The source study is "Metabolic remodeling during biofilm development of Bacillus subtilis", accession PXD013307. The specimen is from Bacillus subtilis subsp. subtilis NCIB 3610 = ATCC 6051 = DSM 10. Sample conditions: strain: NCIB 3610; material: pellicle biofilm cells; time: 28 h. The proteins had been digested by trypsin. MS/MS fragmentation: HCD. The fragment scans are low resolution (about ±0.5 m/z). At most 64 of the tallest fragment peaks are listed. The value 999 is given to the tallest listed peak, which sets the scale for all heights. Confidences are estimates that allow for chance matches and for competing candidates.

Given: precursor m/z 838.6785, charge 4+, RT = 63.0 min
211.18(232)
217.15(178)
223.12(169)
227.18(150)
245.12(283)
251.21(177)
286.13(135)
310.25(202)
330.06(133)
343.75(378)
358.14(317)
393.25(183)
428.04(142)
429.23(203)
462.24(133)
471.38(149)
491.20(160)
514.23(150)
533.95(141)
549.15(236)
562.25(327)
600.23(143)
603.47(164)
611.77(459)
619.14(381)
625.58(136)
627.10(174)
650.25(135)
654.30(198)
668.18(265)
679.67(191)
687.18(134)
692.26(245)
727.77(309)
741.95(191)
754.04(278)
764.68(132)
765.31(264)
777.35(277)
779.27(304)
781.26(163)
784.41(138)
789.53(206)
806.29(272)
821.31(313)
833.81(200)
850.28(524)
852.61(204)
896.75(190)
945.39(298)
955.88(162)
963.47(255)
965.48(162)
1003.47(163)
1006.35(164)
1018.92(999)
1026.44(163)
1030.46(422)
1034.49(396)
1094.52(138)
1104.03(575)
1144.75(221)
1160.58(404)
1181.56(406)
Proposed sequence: HIALNHVSSPLTEELMESADLVLAMTHQHK
Assignment confidence: good, 90%
Other possibilities: nothing close
Modified residues: none
Molecular formula: C145H235N41O46S2
Theoretical neutral mass: 3350.6751 Da
Mass error: +2.9 ppm
Explained intensity: 20%
Bond coverage: 10 of 29
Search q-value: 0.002
From protein: Protein-arginine-phosphatase (ywlE, P39155)
Protein positions: 59-88
Precursor neutral mass: 3350.685 Da
Residues the ladder does not order: H1-I2, A3-H6, S8-L15, M16-A19, D20-L21, T26-K30
Annotation: 1030.46 is b19 2+ | 1034.49 is y28 3+ | 343.75 is b6 2+ | 821.31 is b15 2+ | 549.15 is y4 or b5 | 1144.75 is b21 2+ | 852.61 is y7 | 393.25 is b7 2+ | 251.21 is b2 | 223.12 is a2 | 781.26 is y6 | 965.48 is y8 | 650.25 is y5